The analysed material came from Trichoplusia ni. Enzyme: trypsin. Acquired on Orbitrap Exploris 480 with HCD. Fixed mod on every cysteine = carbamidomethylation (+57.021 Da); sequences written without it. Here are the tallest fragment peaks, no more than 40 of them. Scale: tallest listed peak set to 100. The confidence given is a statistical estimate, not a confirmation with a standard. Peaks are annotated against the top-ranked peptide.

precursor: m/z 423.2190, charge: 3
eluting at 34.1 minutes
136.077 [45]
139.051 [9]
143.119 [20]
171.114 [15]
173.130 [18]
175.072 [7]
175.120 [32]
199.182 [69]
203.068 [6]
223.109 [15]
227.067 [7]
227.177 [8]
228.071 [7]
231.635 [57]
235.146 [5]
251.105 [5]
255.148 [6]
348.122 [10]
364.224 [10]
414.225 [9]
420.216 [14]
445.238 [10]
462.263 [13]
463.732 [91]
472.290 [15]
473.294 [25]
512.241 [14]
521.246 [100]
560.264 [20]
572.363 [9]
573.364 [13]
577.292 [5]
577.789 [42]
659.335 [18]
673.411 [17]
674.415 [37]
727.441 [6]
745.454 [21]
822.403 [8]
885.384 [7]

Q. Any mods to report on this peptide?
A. None.

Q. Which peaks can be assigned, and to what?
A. 136.077 = imm(Y) | 175.072 = int DS-CO | 175.120 = y1 | 199.182 = a2 | 203.068 = int DS | 223.109 = int SY-CO | 227.177 = b2 | 231.635 = y3(2+) | 251.105 = int SY | 420.216 = y6(2+) | 445.238 = y3-NH3 | 462.263 = y3 | 463.732 = y7(2+) | 512.241 = y8-H2O(2+) | 521.246 = y8(2+) | 560.264 = y4-NH3 | 577.292 = y4 | 577.789 = y9(2+) | 659.335 = y5-NH3 | 822.403 = y6-NH3

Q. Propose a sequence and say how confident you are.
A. LIDSYVDMRR - 99%